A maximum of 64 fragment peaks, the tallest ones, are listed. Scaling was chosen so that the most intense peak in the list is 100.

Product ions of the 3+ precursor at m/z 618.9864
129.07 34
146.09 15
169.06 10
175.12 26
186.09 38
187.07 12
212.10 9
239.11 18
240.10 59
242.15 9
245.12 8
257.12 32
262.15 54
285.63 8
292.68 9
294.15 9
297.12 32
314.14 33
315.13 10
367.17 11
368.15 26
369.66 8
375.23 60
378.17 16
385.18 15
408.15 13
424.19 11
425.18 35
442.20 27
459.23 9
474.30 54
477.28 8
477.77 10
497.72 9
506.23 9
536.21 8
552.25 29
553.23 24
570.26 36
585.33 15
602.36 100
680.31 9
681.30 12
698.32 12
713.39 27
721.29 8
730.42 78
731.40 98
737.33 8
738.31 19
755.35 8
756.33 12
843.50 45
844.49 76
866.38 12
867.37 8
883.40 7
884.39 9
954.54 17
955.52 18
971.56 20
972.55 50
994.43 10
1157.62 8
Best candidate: QQQGQQGQ[Deamidated]QLQQVISR, 35% or QQQGQQGQQLQ[Deamidated]QVISR, 30% or QQQGQQGQQLQQVISR isolated at M+1, 15% or QQQGQQGQQ[Deamidated]LQQVISR, 10%
Observed mass: 1853.937 Da
Ion assignments (top candidate):
129.07 34 ?
146.09 15 ?
169.06 10 ?
175.12 26 y1
186.09 38 internal QG
187.07 12 internal GQ[Deamidated]
212.10 9 ?
239.11 18 b2-H2O
240.10 59 b2-NH3
242.15 9 internal QL
245.12 8 y2-NH3
257.12 32 b2
262.15 54 y2
285.63 8 ?
292.68 9 y5-H2O²⁺
294.15 9 ?
297.12 32 ?
314.14 33 internal QQG
315.13 10 internal QGQ[Deamidated]
367.17 11 b3-H2O
368.15 26 b3-NH3
369.66 8 ?
375.23 60 y3
378.17 16 ?
385.18 15 b3
408.15 13 ?
424.19 11 b4-H2O
425.18 35 b4-NH3
442.20 27 b4
459.23 9 ?
474.30 54 y4
477.28 8 y8-H2O²⁺
477.77 10 y8-NH3²⁺
497.72 9 ?
506.23 9 ?
536.21 8 ?
552.25 29 b5-H2O
553.23 24 b5-NH3
570.26 36 b5
585.33 15 y5-NH3
602.36 100 y5
680.31 9 b6-H2O
681.30 12 b6-NH3
698.32 12 b6
713.39 27 y6-NH3
721.29 8 ?
730.42 78 y6
731.40 98 ?
737.33 8 b7-H2O
738.31 19 b7-NH3
755.35 8 b7
756.33 12 ?
843.50 45 y7
844.49 76 ?
866.38 12 b8-H2O
867.37 8 ?
883.40 7 ?
884.39 9 b8
954.54 17 y8-NH3
955.52 18 ?
971.56 20 y8
972.55 50 ?
994.43 10 b9-H2O
1157.62 8 y10

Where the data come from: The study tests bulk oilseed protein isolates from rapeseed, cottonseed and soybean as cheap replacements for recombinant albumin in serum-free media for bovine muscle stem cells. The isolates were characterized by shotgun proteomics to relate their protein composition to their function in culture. Protein digestion was performed with trypsin. MS instrument: Orbitrap Exploris 480 | fragmentation: HCD.